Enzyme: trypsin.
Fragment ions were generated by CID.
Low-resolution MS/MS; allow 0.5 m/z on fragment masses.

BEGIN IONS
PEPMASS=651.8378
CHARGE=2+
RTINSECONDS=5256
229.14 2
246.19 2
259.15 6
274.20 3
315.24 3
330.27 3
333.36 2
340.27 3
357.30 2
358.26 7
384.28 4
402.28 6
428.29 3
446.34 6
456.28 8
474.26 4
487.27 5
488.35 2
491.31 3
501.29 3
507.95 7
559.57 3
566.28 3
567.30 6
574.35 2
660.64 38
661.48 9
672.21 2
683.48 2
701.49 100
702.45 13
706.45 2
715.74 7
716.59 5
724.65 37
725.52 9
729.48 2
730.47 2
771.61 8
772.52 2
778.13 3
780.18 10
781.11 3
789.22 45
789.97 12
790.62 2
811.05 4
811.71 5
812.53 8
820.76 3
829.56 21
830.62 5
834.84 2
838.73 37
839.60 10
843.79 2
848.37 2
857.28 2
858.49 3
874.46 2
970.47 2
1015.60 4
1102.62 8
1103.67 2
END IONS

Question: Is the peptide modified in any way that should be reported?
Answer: No, none.

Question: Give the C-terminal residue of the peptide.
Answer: K, that is, lysine.

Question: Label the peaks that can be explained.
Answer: y2 (246.19) | y3 (333.36) | y7 (701.49) | y8 (829.56) | y9 (1015.60) | y10 (1102.62) | b4 (474.26) | b8 (857.28) | b9 (970.47) | y3-H2O (315.24) | y4-H2O (428.29) | y7-H2O (683.48) | y8-NH3 (812.53) | b4-H2O (456.28) | y7 M+1 (702.45) | y8 M+1 (830.62) | y10 M+1 (1103.67)

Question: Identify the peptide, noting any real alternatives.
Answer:
  AESWQPGTLSVK: firm

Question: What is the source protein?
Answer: N-acetyltransferase domain-containing protein (B9G79_17290, A0A1Z3NCL4, Bdellovibrio bacteriovorus), residues 136 to 147.

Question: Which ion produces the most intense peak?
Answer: m/z 701.49 is identified as y7, representing the last 7 residues (PGTLSVK), charge 1+.